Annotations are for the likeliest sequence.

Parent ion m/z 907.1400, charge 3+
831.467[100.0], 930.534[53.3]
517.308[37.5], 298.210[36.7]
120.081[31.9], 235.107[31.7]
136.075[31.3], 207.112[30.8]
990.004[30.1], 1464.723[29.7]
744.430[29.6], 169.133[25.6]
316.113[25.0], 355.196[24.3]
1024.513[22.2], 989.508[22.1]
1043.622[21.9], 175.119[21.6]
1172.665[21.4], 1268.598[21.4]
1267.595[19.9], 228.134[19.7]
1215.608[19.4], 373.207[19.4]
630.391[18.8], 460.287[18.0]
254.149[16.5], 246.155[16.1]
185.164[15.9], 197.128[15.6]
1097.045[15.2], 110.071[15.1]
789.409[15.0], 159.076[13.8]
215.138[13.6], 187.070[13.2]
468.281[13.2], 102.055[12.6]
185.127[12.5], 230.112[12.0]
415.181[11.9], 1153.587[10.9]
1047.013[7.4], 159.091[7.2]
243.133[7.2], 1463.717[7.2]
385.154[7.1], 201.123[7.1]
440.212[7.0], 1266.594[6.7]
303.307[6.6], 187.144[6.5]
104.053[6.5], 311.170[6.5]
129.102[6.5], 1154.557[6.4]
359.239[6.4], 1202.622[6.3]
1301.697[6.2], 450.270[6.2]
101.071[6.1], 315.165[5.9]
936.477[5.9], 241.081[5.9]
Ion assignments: 101.071 = imm Q, 102.055 = imm E, 104.053 = imm M, 159.076 = b2, 175.119 = y1, 185.127 = int. IA, 187.144 = int. TI-CO, 197.128 = int. TI-H2O, 215.138 = int. TI, 228.134 = int. NL, 230.112 = int. TQ, 243.133 = int. EL, 246.155 = y2, 254.149 = b3-H2O, 315.165 = int. SNL, 355.196 = b4-H2O, 359.239 = y3, 373.207 = b4, 460.287 = y4, 468.281 = b5-H2O, 517.308 = y5, 630.391 = y6, 744.430 = y7, 831.467 = y8, 930.534 = y9, 936.477 = y18-NH3++, 1043.622 = y10, 1172.665 = y11, 1215.608 = y23-NH3++, 1301.697 = y12
Ranked matches:
  GTITIQDTGIGMTQEELVSNLGTIAR picked at isotope +1 (90%)
PTMs: none
Chemical formula: C114H196N32O42S
Monoisotopic mass: 2717.3906 Da
Intensity explained: 51%
Backbone bonds with an ion: 14 of 25

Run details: The biological material was derived from Homo sapiens. Recorded for this sample: strain: HEK293; material: cells; extract: total proteome; method: SILAC labelling; fraction: 02. Enzymatic digestion was performed using trypsin. The experiment used HCD for fragmentation.